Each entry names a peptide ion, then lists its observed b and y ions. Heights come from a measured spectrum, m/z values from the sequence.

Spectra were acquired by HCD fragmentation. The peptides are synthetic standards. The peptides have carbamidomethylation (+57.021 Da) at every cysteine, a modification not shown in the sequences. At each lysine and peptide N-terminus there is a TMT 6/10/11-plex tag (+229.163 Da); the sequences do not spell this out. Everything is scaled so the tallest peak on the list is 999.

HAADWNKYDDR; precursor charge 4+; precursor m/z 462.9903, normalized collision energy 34
<peaks>
- mz: 175.119, height: 450, assignment: y1
- mz: 184.118, height: 360, assignment: b1^2+
- mz: 219.637, height: 569, assignment: b2^2+
- mz: 255.155, height: 250, assignment: b3^2+
- mz: 284.622, height: 20, assignment: y4^2+
- mz: 290.146, height: 949, assignment: y2
- mz: 312.669, height: 789, assignment: b4^2+
- mz: 347.184, height: 10, assignment: y6^3+
- mz: 367.229, height: 999, assignment: b1
- mz: 405.173, height: 110, assignment: y3
- mz: 405.708, height: 70, assignment: b5^2+
- mz: 427.908, height: 120, assignment: b7^3+
- mz: 438.266, height: 370, assignment: b2
- mz: 462.730, height: 110, assignment: b6^2+
- mz: 509.303, height: 120, assignment: b3
- mz: 520.272, height: 589, assignment: y6^2+
- mz: 568.236, height: 120, assignment: y4
- mz: 613.312, height: 360, assignment: y7^2+
- mz: 624.330, height: 360, assignment: b4
- mz: 641.359, height: 30, assignment: b7^2+
- mz: 670.825, height: 350, assignment: y8^2+
- mz: 706.344, height: 120, assignment: y9^2+
- mz: 741.862, height: 20, assignment: y10^2+
- mz: 810.410, height: 20, assignment: b5
</peaks>

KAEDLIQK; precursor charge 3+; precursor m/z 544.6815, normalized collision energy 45
<peaks>
- mz: 294.218, height: 50, assignment: b1^2+
- mz: 329.736, height: 30, assignment: b2^2+
- mz: 376.276, height: 260, assignment: y1
- mz: 394.258, height: 100, assignment: b3^2+
- mz: 451.771, height: 999, assignment: b4^2+
- mz: 504.334, height: 250, assignment: y2
- mz: 508.313, height: 140, assignment: b5^2+
- mz: 564.855, height: 30, assignment: b6^2+
- mz: 587.428, height: 60, assignment: b1
- mz: 617.418, height: 90, assignment: y3
- mz: 628.884, height: 10, assignment: b7^2+
- mz: 658.465, height: 20, assignment: b2
- mz: 730.502, height: 80, assignment: y4
- mz: 787.508, height: 30, assignment: b3
- mz: 845.529, height: 20, assignment: y5
- mz: 902.535, height: 290, assignment: b4
- mz: 974.572, height: 30, assignment: y6
- mz: 1015.619, height: 70, assignment: b5
- mz: 1045.609, height: 30, assignment: y7
- mz: 1128.703, height: 20, assignment: b6
</peaks>

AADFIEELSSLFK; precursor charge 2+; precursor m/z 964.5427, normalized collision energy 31
<peaks>
- mz: 301.207, height: 250, assignment: b1
- mz: 372.244, height: 130, assignment: b2
- mz: 376.276, height: 519, assignment: y1
- mz: 487.271, height: 999, assignment: b3
- mz: 523.344, height: 320, assignment: y2
- mz: 634.340, height: 330, assignment: b4
- mz: 636.428, height: 120, assignment: y3
- mz: 723.460, height: 190, assignment: y4
- mz: 747.424, height: 290, assignment: b5
- mz: 810.492, height: 310, assignment: y5
- mz: 876.466, height: 290, assignment: b6
- mz: 923.576, height: 230, assignment: y6
- mz: 1005.509, height: 310, assignment: b7
- mz: 1052.619, height: 210, assignment: y7
- mz: 1118.593, height: 270, assignment: b8
- mz: 1181.661, height: 280, assignment: y8
- mz: 1205.625, height: 110, assignment: b9
- mz: 1292.657, height: 70, assignment: b10
- mz: 1294.746, height: 120, assignment: y9
- mz: 1405.741, height: 60, assignment: b11
- mz: 1441.814, height: 310, assignment: y10
- mz: 1552.810, height: 70, assignment: b12
- mz: 1556.841, height: 70, assignment: y11
- mz: 1627.878, height: 80, assignment: y12
</peaks>

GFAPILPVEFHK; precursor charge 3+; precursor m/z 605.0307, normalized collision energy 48
<peaks>
- mz: 257.171, height: 140, assignment: y2^2+
- mz: 287.192, height: 110, assignment: b1
- mz: 330.705, height: 10, assignment: y3^2+
- mz: 376.276, height: 390, assignment: y1
- mz: 434.260, height: 360, assignment: b2
- mz: 505.297, height: 999, assignment: b3
- mz: 513.335, height: 190, assignment: y2
- mz: 602.350, height: 170, assignment: b4
- mz: 660.403, height: 80, assignment: y3
- mz: 715.434, height: 280, assignment: b5
- mz: 789.446, height: 40, assignment: y4
- mz: 828.518, height: 70, assignment: b6
- mz: 888.514, height: 10, assignment: y5
- mz: 985.567, height: 20, assignment: y6
</peaks>

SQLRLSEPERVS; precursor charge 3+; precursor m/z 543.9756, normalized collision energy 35
<peaks>
- mz: 106.050, height: 50, assignment: y1
- mz: 205.118, height: 40, assignment: y2
- mz: 294.161, height: 90, assignment: y5^2+
- mz: 317.202, height: 50, assignment: b1
- mz: 357.727, height: 290, assignment: b4^2+
- mz: 361.219, height: 150, assignment: y3
- mz: 414.269, height: 30, assignment: b5^2+
- mz: 445.261, height: 260, assignment: b2
- mz: 457.785, height: 100, assignment: b6^2+
- mz: 522.306, height: 999, assignment: b7^2+
- mz: 536.791, height: 30, assignment: y9^2+
- mz: 558.345, height: 120, assignment: b3
- mz: 570.832, height: 70, assignment: b8^2+
- mz: 587.315, height: 629, assignment: y5
- mz: 635.354, height: 420, assignment: b9^2+
- mz: 657.362, height: 90, assignment: y11^2+
- mz: 716.357, height: 60, assignment: y6
- mz: 803.389, height: 200, assignment: y7
- mz: 916.473, height: 150, assignment: y8
</peaks>

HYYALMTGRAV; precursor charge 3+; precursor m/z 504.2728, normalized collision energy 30
<peaks>
- mz: 118.086, height: 10, assignment: y1
- mz: 184.118, height: 10, assignment: b1^2+
- mz: 252.150, height: 30, assignment: y5^2+
- mz: 265.650, height: 120, assignment: b2^2+
- mz: 317.671, height: 50, assignment: y6^2+
- mz: 347.182, height: 609, assignment: b3^2+
- mz: 367.229, height: 370, assignment: b1
- mz: 382.700, height: 869, assignment: b4^2+
- mz: 402.246, height: 230, assignment: y4
- mz: 439.242, height: 130, assignment: b5^2+
- mz: 503.294, height: 929, assignment: y5
- mz: 530.292, height: 529, assignment: b2
- mz: 634.334, height: 999, assignment: y6
- mz: 693.356, height: 220, assignment: b3
- mz: 747.418, height: 370, assignment: y7
- mz: 764.393, height: 659, assignment: b4
- mz: 818.455, height: 300, assignment: y8
- mz: 877.477, height: 180, assignment: b5
- mz: 981.519, height: 20, assignment: y9
- mz: 1008.517, height: 20, assignment: b6
</peaks>

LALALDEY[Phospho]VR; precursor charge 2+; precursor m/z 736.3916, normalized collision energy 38
<peaks>
- mz: 175.119, height: 769, assignment: y1
- mz: 274.187, height: 80, assignment: y2
- mz: 343.254, height: 889, assignment: b1
- mz: 414.291, height: 879, assignment: b2
- mz: 517.217, height: 280, assignment: y3
- mz: 527.375, height: 569, assignment: b3
- mz: 598.413, height: 659, assignment: b4
- mz: 646.260, height: 999, assignment: y4
- mz: 711.497, height: 280, assignment: b5
- mz: 761.287, height: 220, assignment: y5
- mz: 826.524, height: 699, assignment: b6
- mz: 874.371, height: 220, assignment: y6
- mz: 945.408, height: 350, assignment: y7
- mz: 955.566, height: 320, assignment: b7
- mz: 1058.492, height: 270, assignment: y8
- mz: 1129.529, height: 509, assignment: y9
- mz: 1198.596, height: 150, assignment: b8
- mz: 1297.664, height: 120, assignment: b9
</peaks>